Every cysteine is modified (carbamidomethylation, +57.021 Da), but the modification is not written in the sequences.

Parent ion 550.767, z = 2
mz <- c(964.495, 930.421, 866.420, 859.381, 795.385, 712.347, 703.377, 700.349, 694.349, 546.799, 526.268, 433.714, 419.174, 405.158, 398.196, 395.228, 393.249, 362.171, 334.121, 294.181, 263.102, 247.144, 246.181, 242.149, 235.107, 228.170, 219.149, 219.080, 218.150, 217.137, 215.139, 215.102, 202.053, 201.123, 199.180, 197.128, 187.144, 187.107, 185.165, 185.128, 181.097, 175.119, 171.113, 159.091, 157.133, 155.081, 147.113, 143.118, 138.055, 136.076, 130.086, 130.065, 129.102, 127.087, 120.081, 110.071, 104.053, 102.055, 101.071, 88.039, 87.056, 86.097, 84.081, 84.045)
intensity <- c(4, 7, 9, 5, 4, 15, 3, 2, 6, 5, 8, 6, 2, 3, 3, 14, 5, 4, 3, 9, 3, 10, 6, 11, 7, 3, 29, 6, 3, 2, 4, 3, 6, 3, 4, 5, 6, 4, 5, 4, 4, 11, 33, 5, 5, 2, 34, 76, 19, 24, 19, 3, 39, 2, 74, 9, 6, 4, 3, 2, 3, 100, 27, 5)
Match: GLSMWMTFK (prob. 0.99)
Mods: none | Chemical formula: C51H77N11O12S2 | Calculated mass: 1099.5195 Da | Share of listed intensity explained: 64% | Bonds covered: 6 of 8 | Neutral mass: 1099.519 Da | Order taken from the database: G1-L2, S3-M4
Peak identities:
imm. K-NH3 84.081
imm. L/I 86.097
imm. M 104.053
imm. F 120.081
y1-H2O+ 129.102
y1-NH3+ 130.086
a2+ 143.118
y1+ 147.113
imm. W 159.091
b2+ 171.113
internal LS 201.123
internal SM 219.080
y2+ 294.181
y3+ 395.228
internal SMW 405.158
internal WMT 419.174
y4+ 526.268
y5+ 712.347
y7+ 930.421

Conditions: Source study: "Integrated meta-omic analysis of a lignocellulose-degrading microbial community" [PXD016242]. Recorded for this sample: organism: SEM1b microbial consortium (Ruminiclostridium thermocellum, Coprothermobacter proteolyticus, Methanothermobacter thermautotrophicus and others); material: cells from culture; medium: spruce cellulose medium; time: 18 h. The sample was digested using trypsin. The mass spectrometer used was Q Exactive, with HCD as the fragmentation method.